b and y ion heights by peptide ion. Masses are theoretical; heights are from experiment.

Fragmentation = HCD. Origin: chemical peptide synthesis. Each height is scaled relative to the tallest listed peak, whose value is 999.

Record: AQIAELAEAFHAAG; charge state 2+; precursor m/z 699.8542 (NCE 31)
200.103 <999> <b2>
313.187 <290> <b3>
355.172 <240> <y4>
384.224 <90> <b4>
502.241 <90> <y5>
513.267 <80> <b5>
573.278 <90> <y6>
626.351 <30> <b6>
697.388 <10> <b7>
702.321 <100> <y7>
773.358 <210> <y8>
826.430 <10> <b8>
886.442 <150> <y9>
1015.484 <140> <y10>
1086.521 <260> <y11>
1181.595 <10> <b11>
1199.605 <160> <y12>

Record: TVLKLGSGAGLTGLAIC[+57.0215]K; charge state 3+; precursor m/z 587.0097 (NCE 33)
147.113 <338> <y1>
201.123 <584> <b2>
307.143 <891> <y2>
314.207 <108> <b3>
381.713 <46> <y7++>
414.253 <31> <b9++>
420.228 <353> <y3>
442.764 <46> <b10++>
491.265 <569> <y4>
499.306 <31> <b11++>
549.830 <46> <b12++>
555.386 <46> <b5>
604.349 <292> <y5>
612.408 <61> <b6>
634.882 <31> <b14++>
659.363 <31> <y14++>
661.370 <922> <y6>
723.411 <61> <y15++>
756.461 <77> <b8>
762.418 <999> <y7>
779.953 <184> <y16++>
827.499 <61> <b9>
875.502 <61> <y8>
884.520 <538> <b10>
932.523 <154> <y9>
997.604 <77> <b11>
1204.635 <61> <y13>
1317.719 <46> <y14>

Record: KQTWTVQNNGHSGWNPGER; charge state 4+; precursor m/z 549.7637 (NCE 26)
175.119 <61> <y1>
229.622 <522> <y4++>
257.161 <31> <b2>
304.162 <15> <y2>
323.171 <61> <b5++>
358.208 <61> <b3>
361.183 <184> <y3>
372.706 <15> <b6++>
458.236 <999> <y4>
484.884 <77> <y13+++>
544.288 <169> <b4>
548.750 <92> <y10++>
550.778 <15> <b9++>
572.279 <154> <y5>
605.771 <123> <y11++>
645.336 <599> <b5>
662.792 <615> <y12++>
719.845 <108> <b13++>
726.822 <645> <y13++>
744.404 <323> <b6>
776.356 <138> <y14++>
812.884 <154> <b14++>
815.379 <77> <y7>
869.906 <246> <b15++>
872.462 <15> <b7>
902.411 <123> <y8>

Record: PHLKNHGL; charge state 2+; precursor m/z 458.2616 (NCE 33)
132.102 <420> <y1>
189.123 <140> <y2>
235.119 <999> <b2>
326.182 <220> <y3>
364.204 <160> <b6++>
392.714 <210> <b7++>
409.735 <799> <y7++>
440.225 <160> <y4>
568.320 <280> <y5>
681.404 <470> <y6>
784.421 <120> <b7>
818.463 <150> <y7>

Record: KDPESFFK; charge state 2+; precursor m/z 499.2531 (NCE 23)
147.113 <80> <y1>
244.129 <290> <b2>
294.181 <40> <y2>
377.692 <80> <y6++>
441.250 <30> <y3>
470.225 <30> <b4>
528.282 <60> <y4>
704.325 <40> <b6>
754.377 <999> <y6>
851.393 <90> <b7>
869.404 <460> <y7>

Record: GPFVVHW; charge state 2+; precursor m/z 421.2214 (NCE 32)
155.081 <509> <b2>
205.097 <200> <y1>
302.150 <100> <b3>
342.156 <999> <y2>
392.711 <190> <y6++>
441.224 <160> <y3>
540.293 <170> <y4>
687.361 <360> <y5>

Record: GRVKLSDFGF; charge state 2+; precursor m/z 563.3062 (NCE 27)
166.086 <440> <y1>
214.130 <80> <b2>
223.108 <480> <y2>
313.198 <60> <b3>
321.208 <70> <b6++>
370.176 <320> <y3>
378.722 <330> <b7++>
441.293 <240> <b4>
452.256 <999> <b8++>
480.767 <639> <b9++>
485.203 <30> <y4>
534.795 <10> <y9++>
554.377 <290> <b5>
572.235 <80> <y5>
641.409 <200> <b6>
685.319 <50> <y6>
756.436 <729> <b7>
903.505 <270> <b8>
912.483 <40> <y8>
960.526 <210> <b9>

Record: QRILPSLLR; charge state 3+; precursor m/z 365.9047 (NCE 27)
143.087 <20> <b2++>
175.119 <200> <y1>
199.629 <90> <b3++>
256.171 <40> <b4++>
285.167 <440> <b2>
288.203 <240> <y2>
293.190 <430> <y5++>
304.698 <30> <b5++>
398.251 <999> <b3>
401.287 <290> <y3>
488.319 <829> <y4>
511.335 <779> <b4>
585.372 <989> <y5>
695.420 <50> <b6>

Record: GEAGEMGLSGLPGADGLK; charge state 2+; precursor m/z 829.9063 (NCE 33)
147.113 <40> <y1>
187.071 <190> <b2>
258.108 <200> <b3>
260.197 <10> <y2>
315.130 <60> <b4>
317.218 <150> <y3>
432.245 <90> <y4>
444.173 <60> <b5>
503.282 <40> <y5>
560.304 <50> <y6>
575.213 <20> <b6>
632.234 <20> <b7>
657.357 <999> <y7>
745.319 <20> <b8>
770.441 <60> <y8>
827.462 <200> <y9>
914.494 <350> <y10>
1027.578 <70> <y11>
1084.600 <240> <y12>
1215.640 <110> <y13>
1401.704 <10> <y15>

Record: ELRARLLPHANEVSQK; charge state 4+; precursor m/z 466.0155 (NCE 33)
147.113 <410> <y1>
243.134 <10> <b2>
275.171 <130> <y2>
284.852 <10> <b7+++>
313.690 <100> <b5++>
362.203 <420> <y3>
362.889 <480> <b9+++>
370.232 <50> <b6++>
386.568 <120> <b10+++>
399.235 <20> <b3>
424.583 <659> <b11+++>
426.774 <539> <b7++>
456.730 <10> <y8++>
461.272 <210> <y4>
467.597 <949> <b12+++>
475.301 <999> <b8++>
488.276 <10> <y13+++>
500.620 <110> <b13+++>
505.257 <30> <y9++>
529.630 <120> <b14+++>
543.830 <899> <b9++>
579.349 <160> <b10++>
590.314 <150> <y5>
618.341 <30> <y11++>
636.370 <210> <b11++>
700.891 <589> <b12++>
704.357 <220> <y6>
750.426 <120> <b13++>
775.394 <120> <y7>
793.942 <90> <b14++>
949.594 <20> <b8>

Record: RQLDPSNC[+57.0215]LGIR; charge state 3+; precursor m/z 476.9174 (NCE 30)
175.119 <160> <y1>
257.143 <20> <b4++>
285.167 <110> <b2>
288.203 <30> <y2>
305.669 <20> <b5++>
309.673 <10> <y5++>
345.224 <539> <y3>
349.185 <20> <b6++>
398.251 <130> <b3>
458.309 <330> <y4>
458.737 <20> <y8++>
486.222 <50> <b8++>
513.278 <999> <b4>
610.331 <70> <b5>
618.339 <270> <y5>
697.363 <160> <b6>
732.382 <270> <y6>
811.406 <90> <b7>
819.414 <90> <y7>
916.467 <20> <y8>

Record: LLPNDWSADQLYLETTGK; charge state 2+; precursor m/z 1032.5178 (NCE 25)
204.134 <20> <y2>
227.175 <20> <b2>
305.182 <20> <y3>
406.230 <50> <y4>
535.272 <40> <y5>
648.356 <50> <y6>
739.377 <20> <b6>
811.420 <50> <y7>
919.434 <999> <y16++>
924.504 <30> <y8>
975.976 <30> <y17++>
1052.562 <30> <y9>
1167.589 <40> <y10>
1238.626 <50> <y11>
1325.658 <90> <y12>
1511.738 <40> <y13>
1626.765 <20> <y14>
1837.860 <20> <y16>